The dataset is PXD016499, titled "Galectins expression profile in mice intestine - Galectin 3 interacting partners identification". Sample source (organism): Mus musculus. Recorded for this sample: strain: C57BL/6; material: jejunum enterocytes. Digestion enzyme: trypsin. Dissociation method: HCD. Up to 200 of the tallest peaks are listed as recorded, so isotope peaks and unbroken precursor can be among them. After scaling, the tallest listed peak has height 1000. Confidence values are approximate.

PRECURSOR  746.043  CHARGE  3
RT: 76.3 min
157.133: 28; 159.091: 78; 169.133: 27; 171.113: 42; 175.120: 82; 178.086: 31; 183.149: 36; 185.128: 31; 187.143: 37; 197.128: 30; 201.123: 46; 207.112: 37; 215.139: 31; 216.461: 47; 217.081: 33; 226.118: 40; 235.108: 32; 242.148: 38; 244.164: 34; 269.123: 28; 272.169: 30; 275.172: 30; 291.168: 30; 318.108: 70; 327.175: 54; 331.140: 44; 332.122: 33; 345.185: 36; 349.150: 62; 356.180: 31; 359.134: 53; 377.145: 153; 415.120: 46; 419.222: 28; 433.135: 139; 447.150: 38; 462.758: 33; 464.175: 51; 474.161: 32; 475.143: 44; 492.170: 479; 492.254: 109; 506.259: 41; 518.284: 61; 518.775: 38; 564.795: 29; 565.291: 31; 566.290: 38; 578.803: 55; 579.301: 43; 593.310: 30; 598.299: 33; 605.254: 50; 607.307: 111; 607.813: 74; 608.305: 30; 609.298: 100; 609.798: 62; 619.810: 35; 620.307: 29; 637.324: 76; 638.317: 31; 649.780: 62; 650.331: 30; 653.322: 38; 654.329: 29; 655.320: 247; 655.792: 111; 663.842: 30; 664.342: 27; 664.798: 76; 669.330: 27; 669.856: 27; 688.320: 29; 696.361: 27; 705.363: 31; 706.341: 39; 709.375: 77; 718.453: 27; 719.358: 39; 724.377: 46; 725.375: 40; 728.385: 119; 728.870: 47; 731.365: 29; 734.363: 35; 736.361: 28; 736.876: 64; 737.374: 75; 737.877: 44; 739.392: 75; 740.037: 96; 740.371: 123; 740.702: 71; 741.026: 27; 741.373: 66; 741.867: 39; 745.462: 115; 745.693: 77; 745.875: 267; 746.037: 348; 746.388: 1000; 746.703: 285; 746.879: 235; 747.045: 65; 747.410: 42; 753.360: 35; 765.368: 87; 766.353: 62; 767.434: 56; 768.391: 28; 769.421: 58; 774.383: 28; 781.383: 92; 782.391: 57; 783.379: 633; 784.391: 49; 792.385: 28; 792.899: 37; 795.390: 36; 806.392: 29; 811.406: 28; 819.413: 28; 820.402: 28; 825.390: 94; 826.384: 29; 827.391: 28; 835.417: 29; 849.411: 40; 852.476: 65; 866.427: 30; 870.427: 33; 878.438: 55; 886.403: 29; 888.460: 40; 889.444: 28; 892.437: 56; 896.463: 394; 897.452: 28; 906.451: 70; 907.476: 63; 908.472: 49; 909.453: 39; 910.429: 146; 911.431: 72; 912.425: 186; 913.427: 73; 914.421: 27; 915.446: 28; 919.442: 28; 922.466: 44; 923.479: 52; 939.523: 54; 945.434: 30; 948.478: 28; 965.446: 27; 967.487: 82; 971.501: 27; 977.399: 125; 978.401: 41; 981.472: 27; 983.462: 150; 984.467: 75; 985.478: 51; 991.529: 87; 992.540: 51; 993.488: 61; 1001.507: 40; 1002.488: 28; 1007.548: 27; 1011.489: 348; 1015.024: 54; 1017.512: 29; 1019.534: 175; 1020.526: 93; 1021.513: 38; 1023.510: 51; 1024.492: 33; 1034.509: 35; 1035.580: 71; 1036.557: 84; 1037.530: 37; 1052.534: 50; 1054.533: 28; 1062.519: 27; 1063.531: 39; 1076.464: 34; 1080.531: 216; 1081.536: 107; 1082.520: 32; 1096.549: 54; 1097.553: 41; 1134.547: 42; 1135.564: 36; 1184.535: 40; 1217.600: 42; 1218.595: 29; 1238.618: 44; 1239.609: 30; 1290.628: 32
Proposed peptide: W(+15.99)RYPSLSLHGIEGAFSGSGAK (0.65); else WRYP(+15.99)SLSLHGIEGAFSGSGAK (0.05); else something unlisted (0.30)
Assignments for the leading candidate: [(275.172, "y3"), (419.222, "y5"), (506.259, "y6"), (653.322, "y7"), (724.377, "y8"), (781.383, "y9"), (910.429, "y10"), (1023.510, "y11"), (1080.531, "y12"), (1217.600, "y13"), (609.298, "y13^2+"), (1017.512, "y20^2+"), (706.341, "b5"), (819.413, "b6"), (906.451, "b7"), (1019.534, "b8"), (578.803, "b9^2+"), (607.307, "b10^2+"), (663.842, "b11^2+"), (728.385, "b12^2+"), (909.453, "b16^2+"), (981.472, "b18^2+"), (201.123, "y2-NH3"), (1062.519, "y12-H2O"), (688.320, "b5-H2O"), (1001.507, "b8-H2O"), (1002.488, "b8-NH3"), (598.299, "b10-H2O^2+"), (719.358, "b12-H2O^2+"), (740.037, "prec-H2O^3+"), (159.091, "W immonium"), (579.301, "b9^2+ 13C"), (607.813, "b10^2+ 13C"), (609.798, "y13^2+ 13C"), (654.329, "y7 13C"), (664.342, "b11^2+ 13C"), (725.375, "y8 13C"), (740.371, "prec-H2O^3+ 13C"), (740.702, "prec-H2O^3+ 13C2"), (782.391, "y9 13C"), (911.431, "y10 13C"), (1081.536, "y12 13C"), (1218.595, "y13 13C")]